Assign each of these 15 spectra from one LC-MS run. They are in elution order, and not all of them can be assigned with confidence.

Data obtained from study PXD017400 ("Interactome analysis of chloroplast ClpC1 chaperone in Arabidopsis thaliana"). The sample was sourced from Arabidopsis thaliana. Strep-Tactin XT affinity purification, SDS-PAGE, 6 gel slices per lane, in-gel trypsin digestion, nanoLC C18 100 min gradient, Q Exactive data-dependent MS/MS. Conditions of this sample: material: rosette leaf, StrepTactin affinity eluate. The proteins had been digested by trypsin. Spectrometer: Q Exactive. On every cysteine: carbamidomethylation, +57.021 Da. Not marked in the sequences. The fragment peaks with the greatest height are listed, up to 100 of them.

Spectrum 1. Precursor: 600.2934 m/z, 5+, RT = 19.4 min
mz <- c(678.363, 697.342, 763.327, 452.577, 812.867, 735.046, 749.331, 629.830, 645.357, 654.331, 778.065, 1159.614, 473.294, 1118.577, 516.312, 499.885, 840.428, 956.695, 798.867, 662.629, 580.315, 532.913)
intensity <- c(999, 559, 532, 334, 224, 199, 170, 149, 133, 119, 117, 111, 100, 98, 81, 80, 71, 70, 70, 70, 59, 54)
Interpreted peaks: 516.312 = y(4); 645.357 = y(5) +E; 1159.614 = y(9); 629.830 = y(10)^2+ +V; 678.363 = y(11)^2+ +P; 452.577 = y(11)^3+; 763.327 = b(14)-H2O^2+; 812.867 = b(15)-H2O^2+
Rank 1: EAFDAKDDAEKADHVPVEEQKEVIER
Confidence: possible, 60%
Other contenders: none of these (possible, 40%)

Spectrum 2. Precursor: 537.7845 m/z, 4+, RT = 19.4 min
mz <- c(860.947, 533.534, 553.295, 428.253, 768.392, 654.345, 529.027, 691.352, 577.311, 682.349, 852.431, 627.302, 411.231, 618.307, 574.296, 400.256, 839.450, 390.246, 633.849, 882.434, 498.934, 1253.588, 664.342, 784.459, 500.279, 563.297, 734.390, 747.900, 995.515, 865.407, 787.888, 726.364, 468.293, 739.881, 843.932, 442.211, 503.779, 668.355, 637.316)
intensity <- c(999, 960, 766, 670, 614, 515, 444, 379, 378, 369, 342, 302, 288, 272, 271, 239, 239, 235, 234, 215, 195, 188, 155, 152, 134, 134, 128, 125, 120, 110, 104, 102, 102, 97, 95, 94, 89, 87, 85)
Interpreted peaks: 553.295 = y(4); 768.392 = y(6) +SQ; 882.434 = y(7) +N; 995.515 = y(8) +L; 1253.588 = y(10) +EE; 627.302 = y(10)^2+; 691.352 = y(11)^2+ +K; 747.900 = y(12)^2+ +L; 498.934 = y(12)^3+; 860.947 = y(14)^2+ +PE; 574.296 = y(14)^3+; 428.253 = b(4); 654.345 = b(6) +PE; 577.311 = b(10)^2+; 633.849 = b(11)^2+ +L; 734.390 = b(13)^2+ +NS; 664.342 = y(5)-NH3; 865.407 = y(7)-NH3; 618.307 = y(10)-H2O^2+; 852.431 = y(14)-NH3^2+; 411.231 = b(4)-NH3; 637.316 = b(6)-NH3; 503.779 = b(9)-H2O^2+; 682.349 = b(12)-NH3^2+; 400.256 = a(4); 533.534 = precursor-NH3^4+; 726.364 = internal PELKEE
Rank 1: KGEIPELKEELNSQYKDK
Confidence: confident, 99%
Mods: none; Theoretical neutral mass: 2147.1110 Da; Cleavages seen: 9 of 17; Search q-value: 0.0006; Residues the ladder does not order: K1-I4, P5-E6, Y15-K18

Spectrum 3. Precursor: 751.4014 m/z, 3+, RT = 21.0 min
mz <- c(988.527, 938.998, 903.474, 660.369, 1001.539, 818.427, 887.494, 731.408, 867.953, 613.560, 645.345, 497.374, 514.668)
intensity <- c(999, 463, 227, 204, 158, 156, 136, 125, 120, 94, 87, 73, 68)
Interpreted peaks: 660.369 = y(6); 645.345 = y(11)^2+; 818.427 = y(14)^2+ +AQF; 867.953 = y(15)^2+ +V; 903.474 = y(16)^2+ +A; 938.998 = y(17)^2+ +A; 988.527 = y(18)^2+ +V
Rank 1: YIVAAVAQFEKDKENDVGKK
Confidence: probable, 90%
Mods: none; Theoretical neutral mass: 2251.1848 Da; Cleavages seen: 7 of 19; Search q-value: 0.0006; Residues the ladder does not order: Y1-I2, A7-F9, E10-E14, N15-K20

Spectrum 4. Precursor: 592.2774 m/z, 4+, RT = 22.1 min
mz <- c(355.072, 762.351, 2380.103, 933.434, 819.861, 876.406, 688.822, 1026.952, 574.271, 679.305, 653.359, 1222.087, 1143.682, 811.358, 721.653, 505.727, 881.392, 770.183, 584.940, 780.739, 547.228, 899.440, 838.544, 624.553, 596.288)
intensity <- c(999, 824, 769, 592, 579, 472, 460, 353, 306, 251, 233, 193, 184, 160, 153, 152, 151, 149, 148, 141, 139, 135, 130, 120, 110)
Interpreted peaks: 505.727 = y(8)^2+; 574.271 = y(9)^2+ +H; 688.822 = y(11)^2+ +TQ; 762.351 = y(12)^2+ +F; 819.861 = y(13)^2+ +D; 876.406 = y(14)^2+ +L; 933.434 = y(15)^2+ +N; 811.358 = y(13)-NH3^2+
Rank 1: VSQWNLDFTQHSEQGDRYR
Confidence: probable, 90%
Mods: none; Theoretical neutral mass: 2365.0836 Da; Cleavages seen: 7 of 18; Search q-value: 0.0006; Residues the ladder does not order: V1-W4, T9-Q10, S12-R19

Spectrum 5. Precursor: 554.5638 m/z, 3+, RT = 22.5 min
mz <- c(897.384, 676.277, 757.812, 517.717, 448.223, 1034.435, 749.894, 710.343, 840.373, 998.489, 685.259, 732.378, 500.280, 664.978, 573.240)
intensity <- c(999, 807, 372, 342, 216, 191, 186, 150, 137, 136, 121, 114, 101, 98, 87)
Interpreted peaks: 448.223 = y(3) +SWR; 840.373 = y(7); 897.384 = y(8) +G; 1034.435 = y(9) +H; 517.717 = y(9)^2+; 676.277 = y(12)^2+ +GME; 757.812 = y(13)^2+ +Y; 573.240 = y(10)-H2O^2+
Rank 1: FYGMEHGGGYDSWR
Confidence: probable, 90%
Mods: none; Theoretical neutral mass: 1660.6729 Da; Cleavages seen: 6 of 13; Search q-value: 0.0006; Residues the ladder does not order: G3-E5, G8-D11, S12-R14

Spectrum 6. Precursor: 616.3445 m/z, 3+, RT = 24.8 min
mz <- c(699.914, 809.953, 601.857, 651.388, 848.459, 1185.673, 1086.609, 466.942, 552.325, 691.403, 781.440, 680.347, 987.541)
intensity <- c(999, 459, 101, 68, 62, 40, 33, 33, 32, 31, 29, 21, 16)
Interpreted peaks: 848.459 = y(8); 552.325 = y(10)^2+ +VR; 601.857 = y(11)^2+ +V; 651.388 = y(12)^2+ +V; 699.914 = y(13)^2+ +P; 781.440 = y(14)^2+ +Y; 809.953 = y(15)^2+ +G; 987.541 = y(9)-NH3; 1086.609 = y(10)-NH3; 1185.673 = y(11)-NH3; 691.403 = y(13)-NH3^2+
Rank 1: EVGYPVVVRPSYVLGGR
Confidence: probable, 90%
Mods: none; Theoretical neutral mass: 1846.0101 Da; Cleavages seen: 7 of 16; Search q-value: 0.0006; Residues the ladder does not order: E1-V2, V8-R9, P10-R17

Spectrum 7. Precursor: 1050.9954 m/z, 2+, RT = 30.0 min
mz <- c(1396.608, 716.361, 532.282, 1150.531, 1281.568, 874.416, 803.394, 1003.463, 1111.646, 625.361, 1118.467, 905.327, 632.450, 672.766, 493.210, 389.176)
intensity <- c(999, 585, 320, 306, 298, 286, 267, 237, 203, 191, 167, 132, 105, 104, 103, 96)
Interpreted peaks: 532.282 = y(5); 716.361 = y(7) +PS; 803.394 = y(8) +S; 874.416 = y(9) +A; 1003.463 = y(10) +E; 1150.531 = y(11) +F; 1281.568 = y(12) +M; 1396.608 = y(13) +D
Rank 1: VLSEYLDMFEASPSPNSSK
Confidence: probable, 90%
Mods: none; Theoretical neutral mass: 2099.9721 Da; Cleavages seen: 8 of 18; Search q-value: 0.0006; Residues the ladder does not order: V1-L6, P13-S14, P15-K19

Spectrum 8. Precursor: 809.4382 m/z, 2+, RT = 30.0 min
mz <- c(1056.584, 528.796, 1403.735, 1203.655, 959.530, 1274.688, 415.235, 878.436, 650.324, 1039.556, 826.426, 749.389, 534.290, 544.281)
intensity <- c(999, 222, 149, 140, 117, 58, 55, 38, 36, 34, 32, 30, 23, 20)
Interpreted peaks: 650.324 = y(6); 749.389 = y(7) +V; 959.530 = y(9) +PI; 1056.584 = y(10) +P; 528.796 = y(10)^2+; 1203.655 = y(11) +F; 1274.688 = y(12) +A; 1403.735 = y(13) +E; 1039.556 = y(10)-NH3; 544.281 = b(5)-H2O
Rank 1: TIEAFPPIVFAGEAR
Confidence: confident, 99%
Mods: none; Theoretical neutral mass: 1616.8562 Da; Cleavages seen: 7 of 14; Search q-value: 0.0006; Residues the ladder does not order: T1-I2, P7-I8, F10-R15

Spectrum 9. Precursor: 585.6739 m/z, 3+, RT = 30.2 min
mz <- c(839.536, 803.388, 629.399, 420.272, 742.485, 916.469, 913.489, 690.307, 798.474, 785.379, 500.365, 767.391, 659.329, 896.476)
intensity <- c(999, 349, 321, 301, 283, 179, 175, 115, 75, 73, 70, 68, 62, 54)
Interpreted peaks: 629.399 = y(5); 742.485 = y(6) +L; 839.536 = y(7) +P; 420.272 = y(7)^2+; 690.307 = b(8); 803.388 = b(9) +L; 916.469 = b(10) +L; 785.379 = b(9)-H2O
Rank 1: SGGSGKDTLLPLEVLLR
Confidence: probable, 90%
Mods: none; Theoretical neutral mass: 1753.9938 Da; Cleavages seen: 5 of 16; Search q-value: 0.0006; Residues the ladder does not order: S1-T8, E13-R17

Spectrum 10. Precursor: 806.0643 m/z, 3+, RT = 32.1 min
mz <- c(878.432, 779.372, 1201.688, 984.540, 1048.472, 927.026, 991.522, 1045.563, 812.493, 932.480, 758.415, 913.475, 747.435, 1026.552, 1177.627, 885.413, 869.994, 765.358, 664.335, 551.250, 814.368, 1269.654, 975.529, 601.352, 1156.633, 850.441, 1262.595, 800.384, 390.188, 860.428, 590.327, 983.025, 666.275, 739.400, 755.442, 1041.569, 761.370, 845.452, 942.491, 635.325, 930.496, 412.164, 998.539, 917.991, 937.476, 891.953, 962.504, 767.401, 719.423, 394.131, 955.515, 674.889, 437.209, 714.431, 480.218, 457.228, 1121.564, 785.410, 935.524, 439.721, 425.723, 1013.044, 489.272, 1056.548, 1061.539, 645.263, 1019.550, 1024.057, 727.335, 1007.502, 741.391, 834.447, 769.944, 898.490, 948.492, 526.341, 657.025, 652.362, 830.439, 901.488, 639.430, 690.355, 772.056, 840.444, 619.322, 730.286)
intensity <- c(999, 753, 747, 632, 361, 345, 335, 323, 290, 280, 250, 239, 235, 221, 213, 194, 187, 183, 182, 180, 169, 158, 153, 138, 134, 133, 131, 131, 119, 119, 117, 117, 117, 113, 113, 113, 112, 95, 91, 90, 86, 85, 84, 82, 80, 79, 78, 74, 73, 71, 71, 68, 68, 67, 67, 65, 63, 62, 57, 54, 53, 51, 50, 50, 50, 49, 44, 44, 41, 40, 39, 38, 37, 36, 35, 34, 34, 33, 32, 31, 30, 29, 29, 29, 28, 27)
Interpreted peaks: 727.335 = y(5); 814.368 = y(6) +S; 885.413 = y(7) +A; 1048.472 = y(8) +Y; 800.384 = b(7); 913.475 = b(8) +L; 1026.552 = b(9) +L; 1269.654 = b(11) +QD; 635.325 = b(11)^2+
Rank 1: AQDRLTDLLQDVYASYPEYR
Confidence: probable, 90%
Mods: none; Theoretical neutral mass: 2415.1707 Da; Cleavages seen: 8 of 19; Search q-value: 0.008; Residues the ladder does not order: A1-D7, Q10-D11, Y16-R20

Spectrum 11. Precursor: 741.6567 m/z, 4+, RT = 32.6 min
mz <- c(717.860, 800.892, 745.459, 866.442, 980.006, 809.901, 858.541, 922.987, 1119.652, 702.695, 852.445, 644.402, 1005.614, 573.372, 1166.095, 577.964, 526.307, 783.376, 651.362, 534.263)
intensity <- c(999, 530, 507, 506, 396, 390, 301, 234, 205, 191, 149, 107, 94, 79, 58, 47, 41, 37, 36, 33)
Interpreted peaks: 573.372 = y(5); 644.402 = y(6) +A; 745.459 = y(7) +T; 858.541 = y(8) +I; 1005.614 = y(9) +F; 1119.652 = y(10) +N; 717.860 = b(12)^2+; 809.901 = b(14)^2+ +PS; 866.442 = b(15)^2+ +L; 577.964 = b(15)^3+; 922.987 = b(16)^2+ +L; 980.006 = b(17)^2+ +N; 702.695 = b(18)^3+ +F; 800.892 = b(14)-H2O^2+
Rank 1: RFPRPLQYSSSDPSLLNFITATAILR
Confidence: probable, 90%
Mods: none; Theoretical neutral mass: 2962.6029 Da; Cleavages seen: 9 of 25; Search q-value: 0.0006; Residues the ladder does not order: R1-D12, P13-S14, T22-R26

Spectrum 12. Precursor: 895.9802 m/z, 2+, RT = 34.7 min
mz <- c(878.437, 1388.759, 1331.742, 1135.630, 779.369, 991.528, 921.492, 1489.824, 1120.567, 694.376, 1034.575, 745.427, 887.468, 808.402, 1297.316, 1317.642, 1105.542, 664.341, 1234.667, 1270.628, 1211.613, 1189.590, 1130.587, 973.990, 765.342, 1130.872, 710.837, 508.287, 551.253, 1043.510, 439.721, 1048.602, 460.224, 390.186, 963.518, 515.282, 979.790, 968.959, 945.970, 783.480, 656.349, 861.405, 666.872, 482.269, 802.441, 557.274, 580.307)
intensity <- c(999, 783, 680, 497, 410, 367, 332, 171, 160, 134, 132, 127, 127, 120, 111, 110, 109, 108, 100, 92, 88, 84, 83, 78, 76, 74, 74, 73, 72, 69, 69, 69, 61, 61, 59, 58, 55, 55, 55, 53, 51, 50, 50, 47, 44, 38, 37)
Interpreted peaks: 508.287 = y(4); 694.376 = y(5) +W; 808.402 = y(6) +N; 921.492 = y(7) +L; 1034.575 = y(8) +I; 1135.630 = y(9) +T; 1331.742 = y(11) +PV; 1388.759 = y(12) +G; 1489.824 = y(13) +T; 460.224 = b(5); 557.274 = b(6) +P; 656.349 = b(7) +V; 887.468 = precursor-NH3^2+
Rank 1: GMLTGPVTILNWSFVR
Confidence: probable, 90%
Mods: none; Theoretical neutral mass: 1789.9549 Da; Cleavages seen: 10 of 15; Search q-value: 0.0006; Residues the ladder does not order: G1-L3, S13-R16

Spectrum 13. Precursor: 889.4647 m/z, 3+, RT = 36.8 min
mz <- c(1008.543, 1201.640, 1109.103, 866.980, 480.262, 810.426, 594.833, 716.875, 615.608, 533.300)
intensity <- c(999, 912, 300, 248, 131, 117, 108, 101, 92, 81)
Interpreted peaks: 480.262 = y(4); 594.833 = y(11)^2+; 1008.543 = y(18)^2+; 1201.640 = y(22)^2+
Rank 1: TYGESLGQVLWMIGVRPIADTFGR
Confidence: possible, 60%
Other contenders: none of these (possible, 40%)

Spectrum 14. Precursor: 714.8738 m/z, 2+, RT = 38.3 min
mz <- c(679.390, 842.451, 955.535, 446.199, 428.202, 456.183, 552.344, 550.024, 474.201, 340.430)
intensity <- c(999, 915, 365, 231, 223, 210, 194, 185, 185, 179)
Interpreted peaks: 679.390 = y(5); 842.451 = y(6) +Y; 955.535 = y(7) +L; 474.201 = b(4); 456.183 = b(4)-H2O
Rank 1: [Gln->pyro-Glu]-QQSFLYPLFFR
Confidence: probable, 90%
Mods: cyclisation to pyroglutamate on the N-terminus; Theoretical neutral mass: 1427.7238 Da; Cleavages seen: 3 of 10; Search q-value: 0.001; Residues the ladder does not order: Q1-F4, P7-R11

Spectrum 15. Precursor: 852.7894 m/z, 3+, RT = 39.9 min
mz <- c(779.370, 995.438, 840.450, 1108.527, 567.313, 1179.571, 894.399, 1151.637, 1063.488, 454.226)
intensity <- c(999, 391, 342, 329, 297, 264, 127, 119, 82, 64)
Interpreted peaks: 779.370 = y(6); 894.399 = y(7) +D; 995.438 = y(8) +T; 1108.527 = y(9) +L; 1179.571 = y(10) +A; 454.226 = b(4); 840.450 = b(8); 1151.637 = b(11) +PTL
Rank 1: NPEISSLVPTLLLALTDPNEYTR
Confidence: probable, 90%
Mods: none; Theoretical neutral mass: 2555.3483 Da; Cleavages seen: 8 of 22; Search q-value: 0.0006; Residues the ladder does not order: N1-I4, S5-V8, P9-L11, P18-R23